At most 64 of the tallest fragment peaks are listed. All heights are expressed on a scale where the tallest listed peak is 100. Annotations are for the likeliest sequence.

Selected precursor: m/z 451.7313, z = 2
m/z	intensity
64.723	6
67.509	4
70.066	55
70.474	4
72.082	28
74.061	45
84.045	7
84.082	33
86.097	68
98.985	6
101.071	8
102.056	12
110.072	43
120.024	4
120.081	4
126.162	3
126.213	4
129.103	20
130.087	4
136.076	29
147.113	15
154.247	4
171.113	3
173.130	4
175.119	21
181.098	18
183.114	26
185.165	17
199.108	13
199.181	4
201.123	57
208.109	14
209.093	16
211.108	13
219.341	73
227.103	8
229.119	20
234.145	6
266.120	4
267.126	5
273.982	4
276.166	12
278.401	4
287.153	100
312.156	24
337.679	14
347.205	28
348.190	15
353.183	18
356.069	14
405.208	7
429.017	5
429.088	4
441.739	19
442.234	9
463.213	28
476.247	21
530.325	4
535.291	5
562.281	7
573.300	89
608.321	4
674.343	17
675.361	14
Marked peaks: {"y1 +R": 175.119, "y2 +T": 276.166, "y3 +A": 347.205, "y4 +E": 476.247, "y5 +P": 573.300, "y5^2": 287.153, "y6 +T": 674.343, "y6^2": 337.679, "b2 +EV": 229.119, "b2-18": 211.108, "b3-18": 312.156, "a1": 102.056, "a2": 201.123, "int(TP-28)": 171.113, "int(TP-18)": 181.098, "int(TP)": 199.108, "int(PE-18)": 209.093, "int(PE)": 227.103, "Imm-P": 70.066, "Imm-V": 72.082, "Imm-T": 74.061, "Imm-E-18": 84.045}
Suggested sequence: EVTPEATR (very high, 99%)
Molecular formula: C37H63N11O15
Precursor mass error: -2.7 ppm
Explained intensity: 52%
Cleavages seen: 6 of 7
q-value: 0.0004
Protein match: Protein Obscurin (Obsc, A8DYP0)
Order not fixed by the main ion series: E1-V2

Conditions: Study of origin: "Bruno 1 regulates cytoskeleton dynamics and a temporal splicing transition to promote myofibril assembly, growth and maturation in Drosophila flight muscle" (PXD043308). The sample is from Drosophila melanogaster. Experimental condition: material: flight muscle. Protein cleavage by trypsin. Fragmentation by HCD; spectra measured on Q Exactive HF.